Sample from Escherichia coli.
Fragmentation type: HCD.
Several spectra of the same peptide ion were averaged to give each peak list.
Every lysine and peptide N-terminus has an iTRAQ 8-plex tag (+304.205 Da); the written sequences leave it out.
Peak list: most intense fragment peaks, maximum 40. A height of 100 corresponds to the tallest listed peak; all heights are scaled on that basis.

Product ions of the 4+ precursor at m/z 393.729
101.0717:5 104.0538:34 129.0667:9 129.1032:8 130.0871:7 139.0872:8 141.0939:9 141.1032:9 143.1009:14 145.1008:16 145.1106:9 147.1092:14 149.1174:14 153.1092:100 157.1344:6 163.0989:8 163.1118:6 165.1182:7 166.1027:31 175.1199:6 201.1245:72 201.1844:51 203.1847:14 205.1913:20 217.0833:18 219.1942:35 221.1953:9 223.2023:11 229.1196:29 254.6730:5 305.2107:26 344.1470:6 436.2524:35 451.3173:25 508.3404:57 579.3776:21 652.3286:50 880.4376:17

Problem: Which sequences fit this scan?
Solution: MTDLDLAGK 0.99

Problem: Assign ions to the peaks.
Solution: 508.34 y2; 652.33 b3; 436.25 b1; 104.05 imm(M); 305.21 tag ion; 451.32 y1; 579.38 y3; 880.44 b5; 344.15 DLD internal; 254.67 y2++

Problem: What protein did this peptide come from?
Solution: Phosphoglycerate kinase (pgk, P0A799), residues 6 to 14.

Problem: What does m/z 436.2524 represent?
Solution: Peak at m/z 436.2524, assigned b1: the first residue (M), charge 1+.

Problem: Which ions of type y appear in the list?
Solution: y1, y2 and y3.